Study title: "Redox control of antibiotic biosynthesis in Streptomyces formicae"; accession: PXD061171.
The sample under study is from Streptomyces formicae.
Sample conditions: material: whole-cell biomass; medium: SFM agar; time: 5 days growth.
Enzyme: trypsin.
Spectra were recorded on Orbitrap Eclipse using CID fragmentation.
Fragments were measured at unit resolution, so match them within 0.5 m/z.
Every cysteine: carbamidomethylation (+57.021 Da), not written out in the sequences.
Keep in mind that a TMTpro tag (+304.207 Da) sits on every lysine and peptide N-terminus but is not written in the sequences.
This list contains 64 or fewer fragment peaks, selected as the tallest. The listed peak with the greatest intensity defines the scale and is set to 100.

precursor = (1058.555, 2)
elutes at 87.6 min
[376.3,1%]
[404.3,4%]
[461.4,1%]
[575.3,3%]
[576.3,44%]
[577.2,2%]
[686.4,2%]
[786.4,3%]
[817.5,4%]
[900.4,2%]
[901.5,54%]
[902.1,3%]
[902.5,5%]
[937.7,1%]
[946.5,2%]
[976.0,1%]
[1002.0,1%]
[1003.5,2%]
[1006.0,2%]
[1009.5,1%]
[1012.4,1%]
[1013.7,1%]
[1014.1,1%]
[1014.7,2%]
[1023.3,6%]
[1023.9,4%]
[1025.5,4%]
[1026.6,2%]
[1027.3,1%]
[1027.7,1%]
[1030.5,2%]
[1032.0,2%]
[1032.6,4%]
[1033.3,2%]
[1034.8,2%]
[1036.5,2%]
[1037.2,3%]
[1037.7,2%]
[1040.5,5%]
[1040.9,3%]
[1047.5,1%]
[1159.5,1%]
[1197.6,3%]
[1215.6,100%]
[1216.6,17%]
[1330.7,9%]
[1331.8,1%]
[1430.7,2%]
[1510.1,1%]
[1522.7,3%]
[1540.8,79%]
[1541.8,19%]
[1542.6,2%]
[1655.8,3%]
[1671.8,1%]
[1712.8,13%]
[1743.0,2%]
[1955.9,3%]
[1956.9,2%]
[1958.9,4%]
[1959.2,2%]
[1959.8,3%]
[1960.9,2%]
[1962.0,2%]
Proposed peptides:
  VGDPLDPATEMGALAGAAR: 0.99
Mods: only the fixed ones
Elemental formula: C84[13C]7H151N23[15N]2O30S
Calculated mass: 2115.0955 Da
Bonds covered: 8 of 18
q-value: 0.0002
Source protein: Aldehyde dehydrogenase (KY5_2591, A0A291Q7D2)
Protein positions: 338-356
Organism: Streptomyces formicae
Neutral mass: 2115.095 Da
Residues the ladder does not order: P4-L5, P7-T9, G12-R19
Peak assignments:
1215.6: y13
1540.8: y16
901.5: b6
576.3: b3
1541.8: y16 isotope
1216.6: y13 isotope
1712.8: y18
1330.7: y14
404.3: b1
817.5: y9
786.4: b5
1197.6: y13-H2O
1522.7: y16-H2O
1655.8: y17
946.5: y10
686.4: y8
577.2: b3 isotope
376.3: a1
461.4: b2
1331.8: y14 isotope